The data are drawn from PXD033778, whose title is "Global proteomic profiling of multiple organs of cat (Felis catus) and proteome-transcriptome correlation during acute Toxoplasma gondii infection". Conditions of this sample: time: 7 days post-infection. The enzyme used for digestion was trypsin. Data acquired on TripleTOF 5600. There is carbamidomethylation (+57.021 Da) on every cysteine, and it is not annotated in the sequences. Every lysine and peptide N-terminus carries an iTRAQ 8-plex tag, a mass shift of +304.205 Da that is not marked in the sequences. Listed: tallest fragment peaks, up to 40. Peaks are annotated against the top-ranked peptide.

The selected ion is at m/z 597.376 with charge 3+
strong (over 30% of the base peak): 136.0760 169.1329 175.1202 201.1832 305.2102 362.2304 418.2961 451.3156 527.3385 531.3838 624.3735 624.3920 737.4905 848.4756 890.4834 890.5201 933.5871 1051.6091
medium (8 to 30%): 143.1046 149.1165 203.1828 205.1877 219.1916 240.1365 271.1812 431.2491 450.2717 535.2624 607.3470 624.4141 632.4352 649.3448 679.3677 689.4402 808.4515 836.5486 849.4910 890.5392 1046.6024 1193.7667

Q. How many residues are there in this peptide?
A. It has 15 residues.

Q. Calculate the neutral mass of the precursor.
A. Applying (m/z − 1.00728) × 3 yields 1789.106 Da.

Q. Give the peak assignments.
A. 175.1202 [y_1], 240.1365 [int PAA], 271.1812 [y_2-NH3], 418.2961 [b_1], 450.2717 [int PPAAL], 527.3385 [y_5], 531.3838 [b_2], 607.3470 [y_6-NH3], 624.3920 [y_6], 632.4352 [b_3], 689.4402 [b_4], 836.5486 [y_8], 933.5871 [y_9]

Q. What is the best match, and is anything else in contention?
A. IITGPAPVLPPAALR
Confidence: firm